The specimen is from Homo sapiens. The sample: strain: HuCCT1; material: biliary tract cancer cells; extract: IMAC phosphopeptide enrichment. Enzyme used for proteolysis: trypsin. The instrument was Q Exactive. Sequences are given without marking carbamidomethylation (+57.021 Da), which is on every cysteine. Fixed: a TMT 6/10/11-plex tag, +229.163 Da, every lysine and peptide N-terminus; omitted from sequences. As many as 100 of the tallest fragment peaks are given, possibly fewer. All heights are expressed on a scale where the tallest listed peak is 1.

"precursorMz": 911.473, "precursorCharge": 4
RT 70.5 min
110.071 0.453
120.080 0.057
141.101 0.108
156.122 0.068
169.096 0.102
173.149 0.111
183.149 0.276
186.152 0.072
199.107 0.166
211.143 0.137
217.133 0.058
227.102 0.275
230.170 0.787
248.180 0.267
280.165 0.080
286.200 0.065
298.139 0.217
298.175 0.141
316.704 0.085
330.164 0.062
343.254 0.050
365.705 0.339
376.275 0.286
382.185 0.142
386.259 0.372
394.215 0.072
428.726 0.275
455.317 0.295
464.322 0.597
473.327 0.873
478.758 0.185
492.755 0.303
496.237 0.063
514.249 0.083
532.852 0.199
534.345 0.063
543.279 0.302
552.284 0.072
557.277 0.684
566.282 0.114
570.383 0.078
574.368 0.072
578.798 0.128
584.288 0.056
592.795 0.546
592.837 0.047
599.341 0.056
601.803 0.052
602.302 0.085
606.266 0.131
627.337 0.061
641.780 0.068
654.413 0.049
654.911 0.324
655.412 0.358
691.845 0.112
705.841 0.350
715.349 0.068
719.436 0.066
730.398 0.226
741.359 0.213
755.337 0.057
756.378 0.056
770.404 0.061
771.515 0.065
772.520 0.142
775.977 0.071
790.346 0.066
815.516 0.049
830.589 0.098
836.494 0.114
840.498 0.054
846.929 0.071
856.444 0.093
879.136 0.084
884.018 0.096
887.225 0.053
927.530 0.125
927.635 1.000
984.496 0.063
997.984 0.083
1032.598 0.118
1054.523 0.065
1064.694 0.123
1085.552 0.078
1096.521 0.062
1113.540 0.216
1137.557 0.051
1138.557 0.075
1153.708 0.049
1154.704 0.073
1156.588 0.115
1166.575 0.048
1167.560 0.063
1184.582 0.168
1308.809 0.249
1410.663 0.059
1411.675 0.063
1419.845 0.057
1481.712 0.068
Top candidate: TRQDGS(ph)QEAPEAPLSSELEPFHPKPK (prob. 99%)
PTMs: phosphorylation on S6
Elemental formula: C149[13C]12H256N38[15N]3O52P
Intensity explained: 76%
Bonds covered: 16 of 25
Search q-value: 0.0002
Protein match: Mediator of DNA damage checkpoint protein 1 (MDC1, Q14676)
Order taken from the database: T1-D4, S6-E8, P10-A12, P13-L14, P20-F21
Peak annotations:
- 927.635: y4
- 473.327: y2
- 230.170: intact tag
- 557.277: b8-H3PO4 2+
- 464.322: y4 2+
- 592.795: b9-H3PO4 2+
- 110.071: imm H
- 655.412: y7 2+ isotope
- 705.841: b11-H3PO4 2+
- 365.705: b4 2+
- 654.911: y7 2+
- 492.755: b7-H3PO4 2+
- 455.317: y2-H2O
- 376.275: y1
- 183.149: internal PL-CO
- 227.102: internal PE
- 428.726: b6-H3PO4 2+
- 1308.809: y7
- 730.398: b4
- 298.139: internal EAP
- 1113.540: b8-H3PO4
- 741.359: b12-H3PO4 2+
- 532.852: y5 2+
- 1184.582: b9-H3PO4
- 199.107: internal PE-CO
- 382.185: internal PFH
- 298.175: internal PLS
- 211.143: internal PL
- 606.266: b8 2+
- 927.530: y12 2+
- 1064.694: y5
- 1032.598: y14 2+
- 836.494: internal PFHPK
- 141.101: internal AP-CO
- 169.096: internal AP
- 830.589: y3
- 884.018: y11 2+
- 856.444: b6-H3PO4
- 997.984: b17-H3PO4 2+
- 514.249: internal PLSSE
- 280.165: internal PLS-H2O
- 394.215: b5 2+
- 775.977: y9 2+
- 1481.712: b12-H3PO4
- 641.780: b9 2+
- 719.436: y8 2+
- 790.346: b12 2+
- 1054.523: b18-H3PO4 2+
- 1167.560: b20-H3PO4 2+
- 984.496: b7-H3PO4
- 1411.675: b11-H3PO4 isotope
- 330.164: internal SEL
- 627.337: internal PLSSEL
- 770.404: b5-NH3
- 1410.663: b11-H3PO4
- 1419.845: y8-H2O
- 120.080: imm F
- 840.498: y10 2+